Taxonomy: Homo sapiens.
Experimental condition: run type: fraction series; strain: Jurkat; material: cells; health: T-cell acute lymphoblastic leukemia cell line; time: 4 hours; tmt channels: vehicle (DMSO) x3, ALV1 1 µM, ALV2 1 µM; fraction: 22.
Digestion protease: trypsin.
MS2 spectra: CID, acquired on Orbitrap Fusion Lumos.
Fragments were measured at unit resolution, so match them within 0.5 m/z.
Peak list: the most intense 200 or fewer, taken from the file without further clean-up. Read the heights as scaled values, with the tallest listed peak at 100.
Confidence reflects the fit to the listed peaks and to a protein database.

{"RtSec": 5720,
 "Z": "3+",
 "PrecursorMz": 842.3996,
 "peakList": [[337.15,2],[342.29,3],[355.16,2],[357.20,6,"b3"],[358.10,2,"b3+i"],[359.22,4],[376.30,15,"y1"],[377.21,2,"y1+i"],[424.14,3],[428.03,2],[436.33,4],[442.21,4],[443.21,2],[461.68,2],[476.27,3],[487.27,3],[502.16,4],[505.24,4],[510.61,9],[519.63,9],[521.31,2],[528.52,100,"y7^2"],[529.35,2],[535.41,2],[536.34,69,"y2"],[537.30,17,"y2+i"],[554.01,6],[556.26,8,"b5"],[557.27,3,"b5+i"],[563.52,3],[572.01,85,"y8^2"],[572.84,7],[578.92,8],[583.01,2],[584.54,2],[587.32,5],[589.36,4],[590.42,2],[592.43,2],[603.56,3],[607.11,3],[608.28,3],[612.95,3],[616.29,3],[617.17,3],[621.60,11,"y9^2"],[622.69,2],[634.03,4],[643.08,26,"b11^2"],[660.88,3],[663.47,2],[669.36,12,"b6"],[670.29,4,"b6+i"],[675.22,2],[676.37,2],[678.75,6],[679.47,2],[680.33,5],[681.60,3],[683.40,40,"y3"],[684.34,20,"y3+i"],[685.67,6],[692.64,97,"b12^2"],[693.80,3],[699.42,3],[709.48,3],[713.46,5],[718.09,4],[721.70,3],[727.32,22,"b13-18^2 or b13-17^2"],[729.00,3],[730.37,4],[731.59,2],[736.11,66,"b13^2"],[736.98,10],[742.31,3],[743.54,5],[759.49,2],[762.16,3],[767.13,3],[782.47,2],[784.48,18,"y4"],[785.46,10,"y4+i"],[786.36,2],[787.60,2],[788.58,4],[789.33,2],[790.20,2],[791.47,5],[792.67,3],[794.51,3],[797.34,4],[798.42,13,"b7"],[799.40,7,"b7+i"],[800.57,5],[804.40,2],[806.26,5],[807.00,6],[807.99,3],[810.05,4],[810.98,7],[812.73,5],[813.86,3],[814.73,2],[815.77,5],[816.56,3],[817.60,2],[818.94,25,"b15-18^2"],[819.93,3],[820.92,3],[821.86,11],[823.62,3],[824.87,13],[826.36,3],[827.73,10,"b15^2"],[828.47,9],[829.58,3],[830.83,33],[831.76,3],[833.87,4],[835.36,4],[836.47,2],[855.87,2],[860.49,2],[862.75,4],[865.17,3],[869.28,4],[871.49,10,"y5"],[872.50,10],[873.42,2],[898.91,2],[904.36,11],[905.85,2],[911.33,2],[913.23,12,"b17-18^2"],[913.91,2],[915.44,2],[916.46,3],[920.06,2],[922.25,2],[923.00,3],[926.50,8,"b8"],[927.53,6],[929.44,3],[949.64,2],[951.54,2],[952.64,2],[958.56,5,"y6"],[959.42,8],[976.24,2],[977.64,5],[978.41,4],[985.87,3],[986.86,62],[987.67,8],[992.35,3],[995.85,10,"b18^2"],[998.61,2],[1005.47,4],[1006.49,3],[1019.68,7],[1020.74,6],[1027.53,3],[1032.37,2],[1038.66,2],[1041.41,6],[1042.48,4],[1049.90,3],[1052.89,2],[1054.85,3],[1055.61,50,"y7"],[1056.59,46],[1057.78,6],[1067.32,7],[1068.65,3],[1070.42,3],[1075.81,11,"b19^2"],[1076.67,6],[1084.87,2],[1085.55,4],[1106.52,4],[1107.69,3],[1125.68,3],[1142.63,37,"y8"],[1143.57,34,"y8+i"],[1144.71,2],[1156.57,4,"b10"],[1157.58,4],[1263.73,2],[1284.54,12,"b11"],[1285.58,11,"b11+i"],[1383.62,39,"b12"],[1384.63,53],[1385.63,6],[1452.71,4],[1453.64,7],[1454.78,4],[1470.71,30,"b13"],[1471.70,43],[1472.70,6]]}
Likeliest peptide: C[Carbamidomethyl]PVAQLEQDDQVSPSSTFC[Carbamidomethyl]K[TMT6plex]
Chance of being right: 99%
Mods: carbamidomethylation on C1, carbamidomethylation on C19 and a TMT 6/10/11-plex tag on K20 | Molecular formula: C103[13C]4H170N27[15N]O38S2 | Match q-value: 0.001 | From protein: Beta-arrestin-2 (ARRB2, P32121) | Residues: 252-271 | Species: Homo sapiens